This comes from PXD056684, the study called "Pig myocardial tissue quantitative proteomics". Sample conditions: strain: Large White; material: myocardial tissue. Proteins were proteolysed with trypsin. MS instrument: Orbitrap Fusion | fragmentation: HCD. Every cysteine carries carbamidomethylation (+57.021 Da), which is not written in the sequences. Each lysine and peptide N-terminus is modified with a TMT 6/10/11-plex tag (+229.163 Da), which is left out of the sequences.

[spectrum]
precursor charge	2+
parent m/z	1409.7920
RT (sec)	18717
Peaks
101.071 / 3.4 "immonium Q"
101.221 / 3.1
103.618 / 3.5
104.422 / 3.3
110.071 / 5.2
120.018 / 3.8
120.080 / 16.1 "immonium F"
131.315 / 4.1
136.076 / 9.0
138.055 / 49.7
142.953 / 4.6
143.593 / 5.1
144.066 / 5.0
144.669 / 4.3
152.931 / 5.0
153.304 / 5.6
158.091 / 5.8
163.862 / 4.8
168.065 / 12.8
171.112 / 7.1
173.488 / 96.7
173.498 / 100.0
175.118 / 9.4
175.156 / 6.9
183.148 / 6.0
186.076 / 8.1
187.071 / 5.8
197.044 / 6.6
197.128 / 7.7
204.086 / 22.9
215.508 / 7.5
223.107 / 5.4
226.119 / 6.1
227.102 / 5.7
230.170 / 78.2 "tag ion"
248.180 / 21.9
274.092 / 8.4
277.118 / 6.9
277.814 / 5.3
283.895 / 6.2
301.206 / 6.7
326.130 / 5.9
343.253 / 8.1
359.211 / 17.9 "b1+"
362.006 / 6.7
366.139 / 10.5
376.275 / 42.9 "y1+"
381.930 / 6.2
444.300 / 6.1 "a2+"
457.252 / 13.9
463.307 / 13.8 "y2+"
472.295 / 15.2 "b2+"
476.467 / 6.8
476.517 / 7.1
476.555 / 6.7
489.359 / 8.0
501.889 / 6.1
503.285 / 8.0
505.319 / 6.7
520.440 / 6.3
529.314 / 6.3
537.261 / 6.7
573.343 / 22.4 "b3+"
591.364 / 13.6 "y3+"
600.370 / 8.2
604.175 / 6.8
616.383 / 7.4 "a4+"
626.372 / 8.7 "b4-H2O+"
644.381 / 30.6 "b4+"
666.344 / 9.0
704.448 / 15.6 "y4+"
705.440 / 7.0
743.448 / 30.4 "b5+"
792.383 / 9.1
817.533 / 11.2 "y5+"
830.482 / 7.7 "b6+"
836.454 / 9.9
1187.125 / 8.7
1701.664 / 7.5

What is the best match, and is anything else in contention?
ELTAVSNNAGVDNFGLGLLLQSK (confidence 99%)

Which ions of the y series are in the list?
y1, y2, y3, y4 and y5.

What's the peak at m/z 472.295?
The m/z 472.295 peak is b2+, meaning the first 2 residues (EL), charge 1+.